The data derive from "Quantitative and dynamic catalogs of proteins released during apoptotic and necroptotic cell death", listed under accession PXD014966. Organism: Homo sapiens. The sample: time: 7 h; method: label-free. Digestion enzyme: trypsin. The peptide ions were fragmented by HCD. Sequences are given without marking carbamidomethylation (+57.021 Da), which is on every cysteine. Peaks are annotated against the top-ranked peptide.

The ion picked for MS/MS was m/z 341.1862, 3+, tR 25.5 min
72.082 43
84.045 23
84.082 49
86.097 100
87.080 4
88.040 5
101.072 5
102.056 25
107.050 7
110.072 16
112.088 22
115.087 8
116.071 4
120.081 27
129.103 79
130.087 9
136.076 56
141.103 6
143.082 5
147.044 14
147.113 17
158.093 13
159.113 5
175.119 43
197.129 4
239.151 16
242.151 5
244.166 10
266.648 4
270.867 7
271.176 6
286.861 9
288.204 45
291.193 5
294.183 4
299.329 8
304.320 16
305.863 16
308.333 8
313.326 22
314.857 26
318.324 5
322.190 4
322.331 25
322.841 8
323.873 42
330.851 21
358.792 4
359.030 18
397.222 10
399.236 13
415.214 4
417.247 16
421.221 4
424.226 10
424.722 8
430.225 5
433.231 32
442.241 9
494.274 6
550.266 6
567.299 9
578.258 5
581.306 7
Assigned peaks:
175.119,y1 +R
288.204,y2 +I
399.236,b3 +REI
158.093,y1-NH3
271.176,y2-NH3
415.214,b7-H2O^2
84.045,imm E-H2O
86.097,imm L/I
88.040,imm D
102.056,imm E
112.088,imm R-NH3
136.076,imm Y
Likeliest peptide: REIGDYIR (fairly confident, 95%)
Elemental formula: C44H72N14O14 | Monoisotopic mass: 1020.5352 Da | Error: +1.5 ppm | Matched intensity: 33% | Bond coverage: 3 of 7 | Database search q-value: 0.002 | Source protein: H/ACA ribonucleoprotein complex subunit DKC1 (DKC1, O60832) | Organism: Homo sapiens | Measured neutral mass: 1020.537 Da | Order not shown by the fragments: R1-I3, G4-Y6